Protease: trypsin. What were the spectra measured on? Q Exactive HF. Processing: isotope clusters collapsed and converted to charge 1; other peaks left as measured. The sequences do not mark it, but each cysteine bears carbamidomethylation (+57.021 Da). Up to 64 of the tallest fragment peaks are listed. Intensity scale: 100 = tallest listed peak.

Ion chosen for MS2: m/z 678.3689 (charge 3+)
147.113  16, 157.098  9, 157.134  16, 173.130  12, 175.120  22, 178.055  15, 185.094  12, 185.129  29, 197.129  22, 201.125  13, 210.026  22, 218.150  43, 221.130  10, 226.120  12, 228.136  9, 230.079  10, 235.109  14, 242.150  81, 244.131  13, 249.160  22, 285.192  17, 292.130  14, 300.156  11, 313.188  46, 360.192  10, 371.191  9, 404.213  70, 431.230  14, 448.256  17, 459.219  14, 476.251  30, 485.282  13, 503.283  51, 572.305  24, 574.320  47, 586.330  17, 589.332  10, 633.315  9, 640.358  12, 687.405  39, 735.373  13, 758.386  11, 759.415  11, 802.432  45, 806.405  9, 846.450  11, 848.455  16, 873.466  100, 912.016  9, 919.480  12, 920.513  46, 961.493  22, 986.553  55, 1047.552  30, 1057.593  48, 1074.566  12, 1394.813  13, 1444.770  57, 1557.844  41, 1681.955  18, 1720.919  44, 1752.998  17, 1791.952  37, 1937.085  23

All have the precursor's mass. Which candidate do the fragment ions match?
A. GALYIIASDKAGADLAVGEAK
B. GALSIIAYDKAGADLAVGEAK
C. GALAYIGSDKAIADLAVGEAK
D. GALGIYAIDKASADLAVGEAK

Answer: C
Count the b and y ions that match: 10 for A, 10 for B, 19 for C and 10 for D.

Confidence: confident, 99%
Peak identities:
  147.113 y_1
  218.150 y_2
  404.213 y_4
  503.283 y_5
  574.320 y_6
  687.405 y_7
  802.432 y_8
  873.466 y_9
  986.553 y_10
  1057.593 y_11
  1444.770 y_15
  1557.844 y_16
  1720.919 y_17
  1791.952 y_18
  242.150 b_3
  313.188 b_4
  476.251 b_5
  589.332 b_6
  1047.552 b_11
  201.125 y_2-17
  572.305 b_12-17^2+
  285.192 a_4
  448.256 a_5
  157.098 int(VG)
  157.134 int(AL-28)
  185.129 int(AL)
  228.136 int(AVG)
  235.109 int(AY)
  244.131 int(DK)
  300.156 int(IAD)
  371.191 int(AIAD)